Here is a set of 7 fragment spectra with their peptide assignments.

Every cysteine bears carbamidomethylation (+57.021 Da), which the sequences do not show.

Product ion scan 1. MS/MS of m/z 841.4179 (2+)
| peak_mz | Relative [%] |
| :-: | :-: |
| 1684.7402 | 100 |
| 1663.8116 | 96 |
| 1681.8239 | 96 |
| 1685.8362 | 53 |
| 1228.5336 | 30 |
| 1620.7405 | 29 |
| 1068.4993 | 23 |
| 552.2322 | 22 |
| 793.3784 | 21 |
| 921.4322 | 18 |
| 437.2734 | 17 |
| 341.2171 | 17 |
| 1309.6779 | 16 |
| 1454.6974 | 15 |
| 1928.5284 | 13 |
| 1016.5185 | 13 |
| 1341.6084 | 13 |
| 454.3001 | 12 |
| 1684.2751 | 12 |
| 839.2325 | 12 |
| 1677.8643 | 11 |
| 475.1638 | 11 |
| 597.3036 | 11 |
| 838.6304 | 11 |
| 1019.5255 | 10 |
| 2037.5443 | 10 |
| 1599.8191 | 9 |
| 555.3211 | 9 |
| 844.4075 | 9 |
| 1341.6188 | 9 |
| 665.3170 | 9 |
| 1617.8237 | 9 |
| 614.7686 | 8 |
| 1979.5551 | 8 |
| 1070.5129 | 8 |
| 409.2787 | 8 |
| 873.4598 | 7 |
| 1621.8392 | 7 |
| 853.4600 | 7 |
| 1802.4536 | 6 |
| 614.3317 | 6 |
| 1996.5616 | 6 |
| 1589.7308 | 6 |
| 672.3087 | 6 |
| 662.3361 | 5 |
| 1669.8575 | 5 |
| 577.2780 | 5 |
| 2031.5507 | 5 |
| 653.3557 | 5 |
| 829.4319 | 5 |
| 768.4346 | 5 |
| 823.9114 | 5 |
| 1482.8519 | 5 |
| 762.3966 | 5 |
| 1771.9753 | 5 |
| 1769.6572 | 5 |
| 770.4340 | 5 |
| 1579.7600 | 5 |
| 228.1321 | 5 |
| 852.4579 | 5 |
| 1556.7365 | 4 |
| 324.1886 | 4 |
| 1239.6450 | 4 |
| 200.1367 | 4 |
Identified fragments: 552.2322 [y4], 665.3170 [y5 +L], 793.3784 [y6 +Q], 921.4322 [y7 +Q], 1068.4993 [y8 +F], 1228.5336 [y9 +C], 614.7686 [y9^2+], 1341.6188 [y10 +L], 1454.6974 [y11 +L], 228.1321 [b2 +QV], 341.2171 [b3 +L], 454.3001 [b4 +L], 614.3317 [b5 +C], 324.1886 [b3-17], 437.2734 [b4-17], 597.3036 [b5-17], 200.1367 [a2], 1681.8239 [precursor]
Call: QVLLCFQQLM(ox)EEK (high)
Error: -0.2 ppm; Protein match: Thymidylate kinase (Dtymk, P97930); Species: Mus musculus

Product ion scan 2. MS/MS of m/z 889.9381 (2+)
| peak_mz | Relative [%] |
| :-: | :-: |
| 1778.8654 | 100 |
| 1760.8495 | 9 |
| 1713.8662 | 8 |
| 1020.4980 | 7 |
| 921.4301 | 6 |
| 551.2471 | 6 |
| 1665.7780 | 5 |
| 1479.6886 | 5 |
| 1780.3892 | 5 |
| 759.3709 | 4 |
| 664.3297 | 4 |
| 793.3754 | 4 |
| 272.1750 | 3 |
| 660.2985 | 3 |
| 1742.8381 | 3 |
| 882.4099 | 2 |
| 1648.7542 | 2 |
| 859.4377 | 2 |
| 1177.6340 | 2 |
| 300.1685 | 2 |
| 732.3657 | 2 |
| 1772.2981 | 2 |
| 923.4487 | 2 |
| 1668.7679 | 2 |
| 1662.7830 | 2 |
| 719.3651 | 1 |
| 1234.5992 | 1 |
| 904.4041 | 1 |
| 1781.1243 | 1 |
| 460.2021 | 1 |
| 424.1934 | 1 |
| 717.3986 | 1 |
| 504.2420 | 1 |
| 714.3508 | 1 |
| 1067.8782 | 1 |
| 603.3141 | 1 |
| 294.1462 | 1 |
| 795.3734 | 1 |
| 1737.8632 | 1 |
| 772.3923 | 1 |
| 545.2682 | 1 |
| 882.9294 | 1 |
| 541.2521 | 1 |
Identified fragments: 294.1462 [y2 +M(ox)K], 551.2471 [y4 +QE], 664.3297 [y5 +I], 793.3754 [y6 +E], 921.4301 [y7 +Q], 1020.4980 [y8 +V], 1234.5992 [y10 +DV], 1479.6886 [y13 +GTS], 1665.7780 [y14 +W], 300.1685 [b2 +LW], 545.2682 [b5 +GTS], 660.2985 [b6 +D], 759.3709 [b7 +V], 904.4041 [y7-17], 1648.7542 [y14-17], 272.1750 [a2], 1778.8654 [precursor]
Call: LWGTSDVVQEIQEM(ox)K (high)
Error: +3.4 ppm; Protein match: Solute carrier family 2, facilitated glucose transporter member 3 (Slc2a3, P32037); Species: Mus musculus

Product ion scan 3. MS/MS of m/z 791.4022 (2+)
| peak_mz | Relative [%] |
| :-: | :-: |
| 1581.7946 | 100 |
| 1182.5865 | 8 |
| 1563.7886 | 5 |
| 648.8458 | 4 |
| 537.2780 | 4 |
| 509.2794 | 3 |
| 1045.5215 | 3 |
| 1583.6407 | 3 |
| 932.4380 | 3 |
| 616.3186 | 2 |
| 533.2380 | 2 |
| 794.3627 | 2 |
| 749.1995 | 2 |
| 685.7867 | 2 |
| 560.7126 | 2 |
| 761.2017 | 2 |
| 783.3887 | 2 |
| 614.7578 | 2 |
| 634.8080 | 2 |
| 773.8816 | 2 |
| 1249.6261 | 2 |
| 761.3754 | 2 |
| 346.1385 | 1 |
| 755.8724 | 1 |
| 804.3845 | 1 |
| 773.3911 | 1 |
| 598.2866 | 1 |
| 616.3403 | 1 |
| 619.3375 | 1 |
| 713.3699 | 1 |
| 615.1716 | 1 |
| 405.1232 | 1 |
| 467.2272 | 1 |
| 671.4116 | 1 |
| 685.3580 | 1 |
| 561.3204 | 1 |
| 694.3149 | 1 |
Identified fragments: 804.3845 [y8], 932.4380 [y9 +Q], 1045.5215 [y10 +L], 1182.5865 [y11 +H], 755.8724 [y14^2+ +SQL], 537.2780 [b5], 509.2794 [a5], 1581.7946 [precursor]
Call: ASQLHLQASASTPDR (fairly high)
Error: -0.5 ppm; Protein match: Rab11 family-interacting protein 5 (Rab11fip5, Q6ZQ33); Species: Mus musculus

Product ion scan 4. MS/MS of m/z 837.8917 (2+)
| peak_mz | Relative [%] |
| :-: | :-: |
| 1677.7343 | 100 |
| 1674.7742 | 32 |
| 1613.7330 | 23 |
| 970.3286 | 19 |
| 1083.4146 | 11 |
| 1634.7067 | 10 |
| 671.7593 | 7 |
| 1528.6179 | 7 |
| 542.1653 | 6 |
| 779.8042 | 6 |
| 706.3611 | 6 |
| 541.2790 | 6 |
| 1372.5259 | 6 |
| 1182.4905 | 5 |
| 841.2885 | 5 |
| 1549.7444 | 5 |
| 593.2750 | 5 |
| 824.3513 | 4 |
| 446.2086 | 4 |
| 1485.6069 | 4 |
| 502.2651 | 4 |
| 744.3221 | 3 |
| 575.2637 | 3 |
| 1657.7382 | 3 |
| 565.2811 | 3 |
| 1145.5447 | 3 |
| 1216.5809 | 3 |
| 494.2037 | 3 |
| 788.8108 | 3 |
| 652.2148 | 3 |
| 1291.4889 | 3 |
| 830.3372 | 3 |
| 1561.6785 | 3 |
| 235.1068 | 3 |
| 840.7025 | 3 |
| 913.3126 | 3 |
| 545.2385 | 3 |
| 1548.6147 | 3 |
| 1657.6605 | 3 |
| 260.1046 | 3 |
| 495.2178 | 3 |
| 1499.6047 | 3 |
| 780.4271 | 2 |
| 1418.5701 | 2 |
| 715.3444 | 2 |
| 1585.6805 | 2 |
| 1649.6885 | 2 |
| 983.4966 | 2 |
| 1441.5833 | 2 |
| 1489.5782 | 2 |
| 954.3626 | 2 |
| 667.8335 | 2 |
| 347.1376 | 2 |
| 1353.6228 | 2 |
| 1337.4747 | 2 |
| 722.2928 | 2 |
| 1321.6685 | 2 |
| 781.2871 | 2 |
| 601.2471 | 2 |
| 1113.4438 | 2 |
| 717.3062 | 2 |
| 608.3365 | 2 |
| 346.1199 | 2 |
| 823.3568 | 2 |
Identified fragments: 608.3365 [y5], 780.4271 [y7 +AT], 1145.5447 [y10 +YDS], 1216.5809 [y11 +A], 1561.6785 [y14 +CGQ], 1674.7742 [precursor]
Call: ICGQAYDSATNFTVK (fairly high)
Error: -1.8 ppm; Protein match: Zinc finger, MYM domain containing 1 (Zmym1, Q3TJB1); Species: Mus musculus

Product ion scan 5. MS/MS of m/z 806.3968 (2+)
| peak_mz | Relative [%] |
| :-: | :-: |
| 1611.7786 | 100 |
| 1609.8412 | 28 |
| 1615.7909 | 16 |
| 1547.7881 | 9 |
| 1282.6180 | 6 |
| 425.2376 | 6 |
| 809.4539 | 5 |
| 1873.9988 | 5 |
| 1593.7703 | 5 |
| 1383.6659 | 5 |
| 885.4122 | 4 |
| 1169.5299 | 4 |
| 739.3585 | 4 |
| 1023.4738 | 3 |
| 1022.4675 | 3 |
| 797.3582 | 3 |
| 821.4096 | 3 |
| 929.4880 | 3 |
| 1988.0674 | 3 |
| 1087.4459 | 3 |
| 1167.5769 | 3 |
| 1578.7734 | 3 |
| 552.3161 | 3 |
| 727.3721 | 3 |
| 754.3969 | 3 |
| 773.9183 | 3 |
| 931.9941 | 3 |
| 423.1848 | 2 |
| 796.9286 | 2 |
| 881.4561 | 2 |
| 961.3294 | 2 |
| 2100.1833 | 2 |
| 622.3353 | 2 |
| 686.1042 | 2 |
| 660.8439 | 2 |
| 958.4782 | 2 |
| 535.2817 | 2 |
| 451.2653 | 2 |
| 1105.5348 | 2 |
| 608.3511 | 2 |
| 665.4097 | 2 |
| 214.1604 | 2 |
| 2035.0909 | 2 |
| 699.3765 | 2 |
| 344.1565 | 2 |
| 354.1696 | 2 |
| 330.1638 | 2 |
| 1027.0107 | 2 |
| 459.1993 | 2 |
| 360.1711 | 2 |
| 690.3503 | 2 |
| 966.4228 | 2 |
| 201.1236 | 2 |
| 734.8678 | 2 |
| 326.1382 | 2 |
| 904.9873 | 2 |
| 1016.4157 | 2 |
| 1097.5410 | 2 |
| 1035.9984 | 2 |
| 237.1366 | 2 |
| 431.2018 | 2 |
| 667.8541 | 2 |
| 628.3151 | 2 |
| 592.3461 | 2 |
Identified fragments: 451.2653 [y3 +LYR], 552.3161 [y4 +T], 885.4122 [y7 +AM(ox)D], 1022.4675 [y8 +H], 1169.5299 [y9 +F], 1282.6180 [y10 +L], 1383.6659 [y11 +T], 330.1638 [b3 +DIT], 727.3721 [b6 +LFH], 535.2817 [y4-17], 797.3582 [y6-17], 821.4096 [y7-64], 1105.5348 [y9-64], 425.2376 [b4-18], 201.1236 [a2], 699.3765 [a6], 1611.7786 [precursor], 1023.4738 [y8 iso1]
Call: DITLFHAM(ox)DTLYR (fairly high)
Error: +1.7 ppm; Protein match: Metastasis-associated protein MTA3 (Mta3, Q924K8); Species: Mus musculus

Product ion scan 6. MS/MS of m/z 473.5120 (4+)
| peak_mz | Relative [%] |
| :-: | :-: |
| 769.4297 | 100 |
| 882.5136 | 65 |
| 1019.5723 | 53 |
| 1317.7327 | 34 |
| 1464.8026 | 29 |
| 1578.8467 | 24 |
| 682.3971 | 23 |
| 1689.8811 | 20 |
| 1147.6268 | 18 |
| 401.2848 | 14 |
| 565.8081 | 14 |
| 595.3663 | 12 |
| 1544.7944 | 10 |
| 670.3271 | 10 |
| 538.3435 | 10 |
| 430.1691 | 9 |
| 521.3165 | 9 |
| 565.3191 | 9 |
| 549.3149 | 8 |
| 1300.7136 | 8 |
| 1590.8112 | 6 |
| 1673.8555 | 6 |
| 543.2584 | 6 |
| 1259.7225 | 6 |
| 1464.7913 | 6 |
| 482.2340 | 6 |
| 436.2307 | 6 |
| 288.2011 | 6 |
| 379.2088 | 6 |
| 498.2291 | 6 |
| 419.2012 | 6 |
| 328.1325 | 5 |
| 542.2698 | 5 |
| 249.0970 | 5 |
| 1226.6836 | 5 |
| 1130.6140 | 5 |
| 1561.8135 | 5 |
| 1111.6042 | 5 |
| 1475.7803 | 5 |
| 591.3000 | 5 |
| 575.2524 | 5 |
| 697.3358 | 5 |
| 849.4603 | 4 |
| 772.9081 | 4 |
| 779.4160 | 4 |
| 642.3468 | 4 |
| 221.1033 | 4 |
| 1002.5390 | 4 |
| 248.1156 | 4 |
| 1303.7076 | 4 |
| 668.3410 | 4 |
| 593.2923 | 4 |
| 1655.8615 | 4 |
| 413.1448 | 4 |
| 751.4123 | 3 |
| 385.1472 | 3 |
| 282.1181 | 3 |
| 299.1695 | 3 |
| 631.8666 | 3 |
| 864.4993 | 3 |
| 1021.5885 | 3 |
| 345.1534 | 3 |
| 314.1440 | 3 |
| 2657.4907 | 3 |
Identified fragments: 288.2011 [y2 +LR], 401.2848 [y3 +L], 538.3435 [y4 +H], 595.3663 [y5 +G], 682.3971 [y6 +S], 769.4297 [y7 +S], 882.5136 [y8 +L], 1019.5723 [y9 +H], 1147.6268 [y10 +Q], 1317.7327 [y12 +GL], 1464.8026 [y13 +F], 1578.8467 [y14 +N], 521.3165 [y4-17], 751.4123 [y7-18], 864.4993 [y8-18], 1002.5390 [y9-17], 565.8081 [y10-17^2+], 1300.7136 [y12-17], 1561.8135 [y14-17], 1689.8811 [y15-17], 668.3410 [b13-18^2+], 282.1181 [int. SGH], 299.1695 [int. GLQ], 314.1440 [int. AQN], 379.2088 [int. LQH], 436.2307 [int. GLQH]
Call: IAQNFGLQHLSSGHLLR (high)
Error: -1.9 ppm; Protein match: Adenylate kinase 4, mitochondrial (Ak4, Q9WUR9); Species: Mus musculus

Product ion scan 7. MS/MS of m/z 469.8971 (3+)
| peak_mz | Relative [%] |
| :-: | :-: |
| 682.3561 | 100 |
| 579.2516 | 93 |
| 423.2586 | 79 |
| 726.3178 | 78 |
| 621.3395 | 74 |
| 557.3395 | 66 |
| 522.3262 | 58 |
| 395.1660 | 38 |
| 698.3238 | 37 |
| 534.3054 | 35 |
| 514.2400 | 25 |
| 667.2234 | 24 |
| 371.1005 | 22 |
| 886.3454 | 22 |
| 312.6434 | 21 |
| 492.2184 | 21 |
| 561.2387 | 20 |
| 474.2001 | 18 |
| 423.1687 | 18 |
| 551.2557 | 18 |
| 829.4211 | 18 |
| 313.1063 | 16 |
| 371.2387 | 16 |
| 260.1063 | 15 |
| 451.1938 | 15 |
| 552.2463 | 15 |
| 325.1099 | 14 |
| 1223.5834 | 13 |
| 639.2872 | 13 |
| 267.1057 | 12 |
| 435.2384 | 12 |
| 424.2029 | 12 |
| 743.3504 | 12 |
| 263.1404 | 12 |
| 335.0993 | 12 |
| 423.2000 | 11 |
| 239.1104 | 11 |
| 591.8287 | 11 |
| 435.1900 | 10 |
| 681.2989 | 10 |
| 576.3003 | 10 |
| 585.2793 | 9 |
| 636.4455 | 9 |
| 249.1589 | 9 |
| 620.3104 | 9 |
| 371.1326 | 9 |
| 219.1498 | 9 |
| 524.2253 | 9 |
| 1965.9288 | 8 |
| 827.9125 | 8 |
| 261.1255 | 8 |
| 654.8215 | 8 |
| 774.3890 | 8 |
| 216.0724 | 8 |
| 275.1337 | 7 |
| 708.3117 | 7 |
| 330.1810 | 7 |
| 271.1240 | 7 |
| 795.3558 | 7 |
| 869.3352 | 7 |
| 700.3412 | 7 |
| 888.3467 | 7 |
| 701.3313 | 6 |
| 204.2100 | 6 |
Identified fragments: 423.2586 [y3 +YLK], 522.3262 [y4 +V], 682.3561 [y5 +C], 829.4211 [y6 +F], 1223.5834 [y10], 451.1938 [b4], 579.2516 [b6 +AG], 726.3178 [b7 +F], 886.3454 [b8 +C], 561.2387 [b6-18], 708.3117 [b7-18], 423.2000 [a4], 551.2557 [a6], 698.3238 [a7], 395.1660 [int. HEAG], 423.1687 [int. CVY], 492.2184 [int. PHEAG], 639.2872 [int. PHEAGF]
Call: SPHEAGFCVYLK (high)
Error: +3.0 ppm

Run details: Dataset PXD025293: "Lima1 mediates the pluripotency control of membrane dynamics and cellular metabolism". Organism of origin: Mus musculus. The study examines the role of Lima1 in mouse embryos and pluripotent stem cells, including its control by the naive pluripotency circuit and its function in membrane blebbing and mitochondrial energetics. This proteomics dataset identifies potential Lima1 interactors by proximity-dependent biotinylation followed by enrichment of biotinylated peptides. Enzyme used for proteolysis: trypsin. Instrument: timsTOF Pro. Fragments with a clear isotope pattern were recalculated as singly charged ions.